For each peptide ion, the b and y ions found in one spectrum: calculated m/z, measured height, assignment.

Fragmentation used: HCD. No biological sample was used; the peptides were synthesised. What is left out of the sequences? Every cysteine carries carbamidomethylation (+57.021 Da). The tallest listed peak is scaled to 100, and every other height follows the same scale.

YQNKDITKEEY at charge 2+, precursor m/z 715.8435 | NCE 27
182.081 [15](y1) 292.129 [40](b2) 496.264 [5](b8^2) 560.785 [15](b9^2) 568.261 [10](y4) 570.283 [15](y9^2) 625.307 [100](b10^2) 634.312 [15](y10^2)
649.294 [15](b5) 669.309 [15](y5) 762.378 [15](b6) 782.393 [5](y6) 863.426 [10](b7) 897.420 [15](y7) 991.521 [15](b8) 1025.515 [10](y8)
1120.563 [10](b9) 1139.558 [35](y9)

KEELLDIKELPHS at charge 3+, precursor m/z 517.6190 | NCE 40
106.050 [12](y1) 243.109 [38](y2) 258.145 [9](b2) 340.162 [100](y3) 355.695 [15](y6^2) 387.187 [9](b3) 412.237 [9](y7^2) 453.246 [17](y4)
469.751 [3](y8^2) 500.271 [15](b4) 526.293 [3](y9^2) 549.806 [6](b9^2) 582.288 [26](y5) 606.348 [6](b10^2) 613.356 [11](b5) 647.356 [2](y11^2)
710.383 [29](y6) 728.383 [27](b6) 823.467 [8](y7) 841.467 [9](b7) 938.494 [6](y8) 1051.578 [3](y9)

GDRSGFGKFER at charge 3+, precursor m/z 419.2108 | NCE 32
175.119 [39](y1) 226.119 [5](y3^2) 290.166 [3](y4^2) 304.162 [22](y2) 318.677 [6](y5^2) 329.157 [2](b3) 403.201 [5](b8^2) 416.189 [10](b4)
420.722 [3](y7^2) 451.230 [100](y3) 473.210 [10](b5) 476.735 [3](b9^2) 579.325 [13](y4) 620.279 [13](b6) 636.346 [22](y5) 677.300 [34](b7)
783.415 [1](y6) 805.395 [8](b8) 840.436 [4](y7)

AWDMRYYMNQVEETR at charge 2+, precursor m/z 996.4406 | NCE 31
175.119 [9](y1) 258.124 [4](b2) 276.167 [21](y2) 373.151 [5](b3) 405.209 [6](y3) 534.252 [2](y4) 633.320 [2](y5) 660.292 [5](b5)
810.369 [100](y12^2) 867.882 [2](y13^2) 875.422 [2](y7) 1006.462 [4](y8) 1169.526 [4](y9) 1231.502 [2](b9) 1332.589 [6](y10) 1458.629 [2](b11)
1716.714 [2](b13)

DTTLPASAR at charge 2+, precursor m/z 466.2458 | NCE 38
175.119 [8](y1) 217.082 [5](b2) 246.156 [1](y2) 251.143 [12](y5^2) 318.130 [3](b3) 333.188 [4](y3) 404.225 [7](y4) 501.278 [100](y5)
614.362 [11](y6) 715.410 [15](y7)

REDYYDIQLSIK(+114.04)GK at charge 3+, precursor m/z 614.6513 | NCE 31
147.113 [1](y1) 204.134 [6](y2) 323.698 [1](y5^2) 364.156 [2](b5^2) 380.240 [2](y6^2) 401.178 [6](b3) 421.669 [5](b6^2) 444.269 [2](y7^2)
446.272 [23](y3) 478.211 [3](b7^2) 542.241 [1](b8^2) 559.356 [14](y4) 564.241 [20](b4) 598.783 [1](b9^2) 646.388 [47](y5) 727.305 [12](b5)
759.472 [38](y6) 842.332 [100](b6) 887.531 [11](y7) 955.416 [24](b7) 1000.615 [1](y8) 1083.474 [18](b8)

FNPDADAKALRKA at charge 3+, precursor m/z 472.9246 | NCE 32
218.150 [2](y2) 262.119 [16](b2) 279.690 [1](y5^2) 343.737 [3](y6^2) 374.251 [3](y3) 379.256 [13](y7^2) 436.769 [3](y8^2) 472.288 [22](y9^2)
487.335 [6](y4) 529.801 [15](y10^2) 558.372 [19](y5) 578.328 [100](y11^2) 635.349 [7](y12^2) 686.467 [7](y6) 757.504 [8](y7) 872.531 [4](y8)
943.568 [4](y9) 1058.595 [4](y10)

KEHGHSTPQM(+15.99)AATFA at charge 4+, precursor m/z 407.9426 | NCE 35
237.123 [18](y2) 258.145 [5](b2) 295.146 [7](b5^2) 334.830 [23](b9^3) 338.171 [2](y3) 338.662 [6](b6^2) 383.842 [35](b10^3) 389.186 [29](b7^2)
395.204 [8](b3) 437.712 [13](b8^2) 452.225 [5](b4) 464.882 [3](b13^3) 501.741 [100](b9^2) 575.259 [46](b10^2) 589.284 [9](b5) 610.777 [26](b11^2)
646.296 [6](b12^2) 676.316 [4](b6) 777.364 [16](b7) 874.417 [1](b8) 1002.475 [4](b9)

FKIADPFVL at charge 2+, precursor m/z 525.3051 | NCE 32
132.102 [41](y1) 231.170 [23](y2) 276.171 [11](b2) 288.163 [2](b5^2) 336.689 [14](b6^2) 389.255 [5](b3) 459.758 [2](b8^2) 460.292 [8](b4)
475.292 [4](y4) 575.319 [31](b5) 672.372 [21](b6) 819.440 [100](b7) 918.508 [17](b8)

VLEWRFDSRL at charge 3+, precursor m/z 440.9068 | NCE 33
132.102 [4](y1) 213.160 [10](b2) 288.203 [1](y2) 375.235 [64](y3) 397.219 [2](y6^2) 473.743 [2](b7^2) 490.262 [49](y4) 554.780 [100](y8^2)
611.322 [68](y9^2) 637.330 [11](y5)

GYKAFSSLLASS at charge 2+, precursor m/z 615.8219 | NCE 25
106.050 [9](y1) 193.082 [100](y2) 221.092 [4](b2) 264.119 [31](y3) 349.187 [8](b3) 377.203 [14](y4) 420.224 [16](b4) 427.724 [22](b8^2)
484.266 [60](b9^2) 505.779 [19](y10^2) 519.785 [55](b10^2) 563.301 [29](b11^2) 567.293 [35](b5) 577.319 [6](y6) 654.325 [12](b6) 664.351 [8](y7)
741.357 [9](b7) 854.441 [63](b8) 967.525 [69](b9) 1010.552 [11](y10) 1038.562 [75](b10)